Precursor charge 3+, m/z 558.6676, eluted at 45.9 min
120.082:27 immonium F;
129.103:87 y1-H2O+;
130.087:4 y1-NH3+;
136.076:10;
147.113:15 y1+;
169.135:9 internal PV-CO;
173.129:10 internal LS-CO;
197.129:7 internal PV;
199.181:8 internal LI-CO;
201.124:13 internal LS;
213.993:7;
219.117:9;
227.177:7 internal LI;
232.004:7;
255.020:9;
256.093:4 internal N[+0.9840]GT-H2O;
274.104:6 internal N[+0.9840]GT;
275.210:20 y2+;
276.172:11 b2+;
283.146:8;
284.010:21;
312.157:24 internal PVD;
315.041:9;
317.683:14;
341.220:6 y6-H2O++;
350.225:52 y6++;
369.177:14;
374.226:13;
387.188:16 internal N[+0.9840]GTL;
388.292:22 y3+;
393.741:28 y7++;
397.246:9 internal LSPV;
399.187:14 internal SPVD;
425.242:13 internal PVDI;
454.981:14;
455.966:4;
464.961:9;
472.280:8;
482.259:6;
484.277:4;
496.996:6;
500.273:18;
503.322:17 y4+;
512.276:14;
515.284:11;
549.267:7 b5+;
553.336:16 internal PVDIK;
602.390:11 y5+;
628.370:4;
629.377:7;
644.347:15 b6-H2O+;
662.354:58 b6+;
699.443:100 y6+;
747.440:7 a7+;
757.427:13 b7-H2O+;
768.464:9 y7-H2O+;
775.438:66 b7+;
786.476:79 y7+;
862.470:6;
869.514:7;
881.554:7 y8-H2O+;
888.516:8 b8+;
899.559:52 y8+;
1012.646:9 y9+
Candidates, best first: {"FKN[+0.9840]GTLILSPVDIKK": "99%"}
Modifications: deamidation on N3
Formula: C78H132N18O22
Precursor mass error: +2.8 ppm
Bond coverage: 11 of 14
Source protein: 40S small subunit processome assembly factor 1 (FSAF1, Q8NDD1)
Residues: 271-285
Neutral mass: 1672.981 Da
Order not shown by the fragments: F1-K2, N3-T5

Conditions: Material from Homo sapiens was analysed. The proteins had been digested by trypsin. Spectra were acquired by HCD fragmentation.